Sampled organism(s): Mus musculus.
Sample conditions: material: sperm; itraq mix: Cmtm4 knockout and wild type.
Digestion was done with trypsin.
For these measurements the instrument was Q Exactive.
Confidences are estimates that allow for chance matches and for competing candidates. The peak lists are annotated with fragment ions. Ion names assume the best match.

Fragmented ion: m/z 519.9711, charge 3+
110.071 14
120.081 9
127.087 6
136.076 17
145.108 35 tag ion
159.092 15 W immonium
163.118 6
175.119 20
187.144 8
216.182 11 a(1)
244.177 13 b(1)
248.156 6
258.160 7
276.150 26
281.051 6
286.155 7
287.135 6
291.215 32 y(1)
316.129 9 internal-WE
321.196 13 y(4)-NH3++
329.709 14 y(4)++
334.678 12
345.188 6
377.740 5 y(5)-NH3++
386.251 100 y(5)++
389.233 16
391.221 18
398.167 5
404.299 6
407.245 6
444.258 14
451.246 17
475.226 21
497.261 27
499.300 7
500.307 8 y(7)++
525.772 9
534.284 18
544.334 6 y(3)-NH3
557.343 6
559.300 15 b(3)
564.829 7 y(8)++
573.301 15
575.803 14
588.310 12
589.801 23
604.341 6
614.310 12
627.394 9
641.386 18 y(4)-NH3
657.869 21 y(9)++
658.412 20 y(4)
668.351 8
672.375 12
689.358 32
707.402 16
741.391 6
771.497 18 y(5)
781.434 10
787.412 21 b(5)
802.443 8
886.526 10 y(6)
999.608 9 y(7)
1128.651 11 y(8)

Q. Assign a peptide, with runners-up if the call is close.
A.
* (+144.10)-VWELDLPNRK(+144.10) (prob. 99%)

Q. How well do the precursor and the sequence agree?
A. Computed m/z 519.9712, giving -0.2 ppm error.